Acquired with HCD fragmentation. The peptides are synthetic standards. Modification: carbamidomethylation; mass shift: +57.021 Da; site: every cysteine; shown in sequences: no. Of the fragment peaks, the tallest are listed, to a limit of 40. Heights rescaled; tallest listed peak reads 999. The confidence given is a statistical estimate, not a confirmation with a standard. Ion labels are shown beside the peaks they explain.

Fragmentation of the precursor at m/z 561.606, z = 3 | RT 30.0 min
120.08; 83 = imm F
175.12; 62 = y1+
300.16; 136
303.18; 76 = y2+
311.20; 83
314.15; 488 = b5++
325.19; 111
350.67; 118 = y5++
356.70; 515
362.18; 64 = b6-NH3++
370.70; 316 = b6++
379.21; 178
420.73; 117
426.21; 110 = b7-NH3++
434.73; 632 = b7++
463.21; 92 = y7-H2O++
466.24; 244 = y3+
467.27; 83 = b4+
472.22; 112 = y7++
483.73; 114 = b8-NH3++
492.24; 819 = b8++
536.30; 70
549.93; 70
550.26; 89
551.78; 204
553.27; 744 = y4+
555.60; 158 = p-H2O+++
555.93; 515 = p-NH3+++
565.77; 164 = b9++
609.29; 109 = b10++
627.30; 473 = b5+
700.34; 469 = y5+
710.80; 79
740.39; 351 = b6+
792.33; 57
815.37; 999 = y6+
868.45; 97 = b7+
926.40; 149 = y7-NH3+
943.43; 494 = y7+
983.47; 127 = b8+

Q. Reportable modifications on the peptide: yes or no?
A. No, there is none to report.

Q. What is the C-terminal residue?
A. The residue is arginine (R).

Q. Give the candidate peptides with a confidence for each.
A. PRVNCLQDFSYQR (prob. 99%)

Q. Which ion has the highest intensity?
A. The identity of the m/z 815.37 peak is y6+: the last 6 residues (DFSYQR), charge 1+.